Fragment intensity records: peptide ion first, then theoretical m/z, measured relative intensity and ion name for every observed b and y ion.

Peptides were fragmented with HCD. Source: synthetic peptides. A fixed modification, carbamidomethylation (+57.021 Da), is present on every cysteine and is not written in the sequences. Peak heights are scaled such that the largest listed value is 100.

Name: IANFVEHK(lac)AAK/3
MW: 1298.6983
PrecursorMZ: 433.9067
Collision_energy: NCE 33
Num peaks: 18
147.113 31 y1
185.128 24 b2
218.150 20 y2
289.187 15 y3
299.171 6 b3
313.685 13 y5++
378.206 4 y6++
427.740 18 y7++
489.303 49 y4
501.274 21 y8++
506.267 7 b8++
558.296 11 y9++
593.814 12 y10++
626.362 61 y5
755.405 100 y6
854.473 78 y7
1001.541 27 y8
1011.526 5 b8

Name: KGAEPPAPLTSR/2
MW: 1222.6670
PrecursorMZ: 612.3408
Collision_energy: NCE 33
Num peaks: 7
175.119 14 y1
186.124 2 b2
262.151 3 y2
363.199 5 y3
476.283 3 y4
573.336 100 y5
644.373 42 y6

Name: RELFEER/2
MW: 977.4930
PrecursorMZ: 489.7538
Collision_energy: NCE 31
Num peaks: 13
175.119 100 y1
273.655 1 b4++
286.151 11 b2
304.162 82 y2
338.177 58 b5++
399.235 9 b3
433.204 2 y3
546.303 15 b4
580.273 7 y4
675.346 51 b5
693.357 14 y5
804.389 22 b6
822.399 10 y6

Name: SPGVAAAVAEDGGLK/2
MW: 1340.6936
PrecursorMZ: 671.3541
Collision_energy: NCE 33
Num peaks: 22
147.113 12 y1
185.092 20 b2
242.114 66 b3
260.197 4 y2
317.218 3 y3
341.182 23 b4
374.240 27 y4
412.219 13 b5
430.230 5 y9++
483.256 6 b6
489.267 16 y5
554.293 6 b7
618.309 15 y6
627.838 6 y14++
653.362 5 b8
689.346 38 y7
788.415 33 y8
859.452 47 y9
930.489 53 y10
1001.526 100 y11
1100.595 10 y12
1157.616 26 y13

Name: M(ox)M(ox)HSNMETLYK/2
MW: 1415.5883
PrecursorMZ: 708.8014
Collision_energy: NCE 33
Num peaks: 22
147.113 80 y1
295.078 13 b2
310.176 100 y2
382.630 6 b6++
423.260 17 y3
432.137 12 b3
447.151 8 b7++
497.675 9 b8++
519.169 9 b4
524.308 20 y4
561.766 72 y9++
633.212 9 b5
635.284 9 y10++
653.350 8 y5
764.252 14 b6
784.391 9 y6
893.295 21 b7
898.434 24 y7
985.466 67 y8
994.343 23 b8
1107.427 15 b9
1122.525 55 y9

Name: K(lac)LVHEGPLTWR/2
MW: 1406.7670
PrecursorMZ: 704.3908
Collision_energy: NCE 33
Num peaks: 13
175.119 100 y1
314.207 63 b2
361.198 14 y2
413.276 44 b3
462.246 8 y3
498.257 25 y8++
550.335 12 b4
672.383 22 y5
679.377 12 b5
729.404 87 y6
858.447 72 y7
995.506 65 y8
1094.574 24 y9

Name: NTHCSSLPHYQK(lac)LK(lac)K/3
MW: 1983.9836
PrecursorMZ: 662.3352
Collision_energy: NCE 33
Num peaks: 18
147.113 43 y1
216.098 15 b2
347.229 67 y2
353.157 25 b3
460.313 25 y3
476.279 5 y6++
544.809 29 y7++
593.335 80 y8++
649.877 6 y9++
660.429 34 y4
693.393 10 y10++
736.909 31 y11++
788.488 38 y5
885.454 14 y13++
951.551 100 y6
1088.610 30 y7
1185.663 79 y8
1472.811 5 y11

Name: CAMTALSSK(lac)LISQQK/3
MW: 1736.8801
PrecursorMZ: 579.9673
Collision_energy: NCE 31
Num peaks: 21
138.089 1 y2++
147.113 32 y1
275.171 22 y2
302.177 7 y5++
358.719 3 y6++
403.230 12 y3
458.777 2 y7++
490.262 100 y4
502.293 1 y8++
602.351 1 y10++
603.346 79 y5
688.393 7 y12++
716.430 79 y6
753.913 1 y13++
789.432 1 y14++
822.348 1 b8
916.546 9 y7
1003.578 7 y8
1090.610 5 y9
1203.694 1 y10
1274.731 1 y11

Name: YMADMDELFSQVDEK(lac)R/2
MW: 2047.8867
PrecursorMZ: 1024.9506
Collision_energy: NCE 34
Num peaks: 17
175.119 64 y1
295.111 35 b2
366.148 9 b3
375.235 51 y2
481.175 21 b4
504.278 46 y3
619.305 29 y4
718.373 18 y5
846.432 21 y6
933.464 86 y7
1080.532 100 y8
1193.616 43 y9
1322.659 41 y10
1437.686 35 y11
1568.726 17 y12
1683.753 14 y13
1754.790 9 y14